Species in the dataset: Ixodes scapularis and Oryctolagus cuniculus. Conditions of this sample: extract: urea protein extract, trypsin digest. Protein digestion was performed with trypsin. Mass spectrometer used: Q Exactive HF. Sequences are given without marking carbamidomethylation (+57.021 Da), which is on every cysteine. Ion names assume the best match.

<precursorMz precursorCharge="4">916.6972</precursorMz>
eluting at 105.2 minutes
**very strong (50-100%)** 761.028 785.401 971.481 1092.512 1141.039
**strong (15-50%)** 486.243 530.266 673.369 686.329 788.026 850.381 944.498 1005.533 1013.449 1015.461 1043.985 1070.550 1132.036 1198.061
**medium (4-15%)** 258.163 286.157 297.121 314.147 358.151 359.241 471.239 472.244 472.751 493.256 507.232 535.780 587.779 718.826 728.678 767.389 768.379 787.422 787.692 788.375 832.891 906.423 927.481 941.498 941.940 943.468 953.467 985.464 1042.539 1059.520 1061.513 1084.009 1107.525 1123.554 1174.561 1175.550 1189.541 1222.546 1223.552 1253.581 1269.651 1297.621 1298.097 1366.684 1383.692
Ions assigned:
- 258.163: int. VW-CO
- 286.157: int. VW
- 314.147: int. AQN
- 358.151: b3
- 359.241: y3
- 471.239: b4
- 472.751: y8 2+
- 486.243: b8 2+
- 530.266: y9 2+
- 535.780: b9 2+
- 587.779: y10 2+
- 673.369: y6
- 686.329: b6
- 718.826: y12 2+
- 728.678: y19 3+
- 761.028: y20 3+
- 767.389: b7-H2O
- 768.379: b7-NH3
- 785.401: b7
- 832.891: y14 2+
- 906.423: y15 2+
- 927.481: y8-NH3
- 941.940: y16 2+
- 944.498: y8
- 953.467: b8-H2O
- 971.481: b8
- 1043.985: y18 2+
- 1059.520: y9
- 1070.550: b9
- 1084.009: y19-NH3 2+
- 1092.512: y19 2+
- 1132.036: y20-H2O 2+
- 1141.039: y20 2+
- 1174.561: y10
- 1189.541: y21-NH3 2+
- 1198.061: y21 2+
- 1253.581: y22-NH3 2+
- 1269.651: b11
- 1297.621: y23 2+
- 1383.692: b12
What it could be:
1. YGHLSQVWVAQNPPGFAFVEFDDDRDANEAIR (0.99)
Calculated mass: 3662.7179 Da
Matched intensity: 75%
Bonds covered: 19 of 31
Protein match: Alternative splicing factor SRp20/9G8, putative (IscW_ISCW006983, B7PWM5)
Protein's organism: Ixodes scapularis
Neutral mass: 3662.760 Da
Order not shown by the fragments: Y1-H3, S5-Q6, A10-Q11, G15-F16, V19-E20, F21-D22, R25-D26, A27-E29, A30-R32